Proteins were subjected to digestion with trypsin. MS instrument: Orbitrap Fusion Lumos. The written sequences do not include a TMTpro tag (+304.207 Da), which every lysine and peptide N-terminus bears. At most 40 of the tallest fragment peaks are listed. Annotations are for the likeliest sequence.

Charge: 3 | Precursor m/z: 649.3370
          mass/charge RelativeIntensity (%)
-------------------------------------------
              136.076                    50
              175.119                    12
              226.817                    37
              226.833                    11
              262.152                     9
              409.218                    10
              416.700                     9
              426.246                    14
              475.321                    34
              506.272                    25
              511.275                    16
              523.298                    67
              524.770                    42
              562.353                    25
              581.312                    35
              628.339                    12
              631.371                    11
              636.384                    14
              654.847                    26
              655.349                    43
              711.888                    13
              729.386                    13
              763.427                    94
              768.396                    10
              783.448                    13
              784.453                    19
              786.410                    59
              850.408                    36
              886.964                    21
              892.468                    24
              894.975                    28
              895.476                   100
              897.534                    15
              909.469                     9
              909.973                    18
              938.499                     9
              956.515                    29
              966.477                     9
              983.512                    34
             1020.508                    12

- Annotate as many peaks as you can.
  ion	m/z
y(1) +R	175.119
y(7)	850.408
y(9) +GL	1020.508
b(2) +GL	475.321
b(3) +S	562.353
b(5) +SN	763.427
b(7) +YG	983.512
y(5)-CH4SO	628.339
y(6)-CH4SO	729.386
y(7)-CH4SO	786.410
y(7)-H2O++	416.700
y(9)-CH4SO	956.515
b(4)-H2O	631.371
b(6)-NH3	909.469
b(7)-NH3	966.477
imm. Y	136.076

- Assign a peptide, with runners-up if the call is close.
  GLSSNYGLGTQEM(+15.99)LR [99%]
Further peaks fit a co-eluting peptide: RNETNELFIPPGPR, 3+, precursor 648.69. Ions: y(4) 426.246, y(5) 523.298, y(6) 636.384, y(7) 783.448